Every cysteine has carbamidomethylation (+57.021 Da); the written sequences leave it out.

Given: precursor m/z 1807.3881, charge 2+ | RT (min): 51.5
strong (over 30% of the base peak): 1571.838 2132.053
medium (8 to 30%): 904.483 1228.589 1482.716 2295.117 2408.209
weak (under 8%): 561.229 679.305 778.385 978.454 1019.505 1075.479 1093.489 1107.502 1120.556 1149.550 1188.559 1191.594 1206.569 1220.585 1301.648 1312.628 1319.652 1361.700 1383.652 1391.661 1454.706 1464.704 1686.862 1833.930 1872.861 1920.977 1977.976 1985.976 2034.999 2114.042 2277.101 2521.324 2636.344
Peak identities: 904.483 [y8]; 1019.505 [y9 +D]; 1120.556 [y10 +T]; 1191.594 [y11 +A]; 1361.700 [y13 +GL]; 1571.838 [y15 +PL]; 1686.862 [y16 +D]; 1833.930 [y17 +F]; 1920.977 [y18 +S]; 1977.976 [y19 +G]; 2034.999 [y20 +G]; 2132.053 [y21 +P]; 2295.117 [y22 +Y]; 2408.209 [y23 +L]; 2521.324 [y24 +L]; 2636.344 [y25 +D]; 778.385 [b9]; 978.454 [b11 +AE]; 1093.489 [b12 +D]; 1206.569 [b13 +L]; 1319.652 [b14 +L]; 1482.716 [b15 +Y]; 2114.042 [y21-H2O]; 2277.101 [y22-H2O]; 1075.479 [b12-H2O]; 1188.559 [b13-H2O]; 1301.648 [b14-H2O]; 1464.704 [b15-H2O]; 561.229 [PGGSFD internal]
Assignment: VAGD(-18.01)GPLGEAEDLLYPGGSFDPLGLATDPEAFAELK (25%); alternatively VAGDGPLGE(-18.01)AEDLLYPGGSFDPLGLATDPEAFAELK (5%); alternatively something else (70%)
The fragments leave the site open.

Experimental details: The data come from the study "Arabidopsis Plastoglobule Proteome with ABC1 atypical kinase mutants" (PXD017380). The sample originates from Arabidopsis thaliana. Recorded for this sample: strain: Col-0; time: 2.5 weeks growth; medium: soil, 16 hour photoperiod. Digestion protease: trypsin. The instrument used was Q Exactive.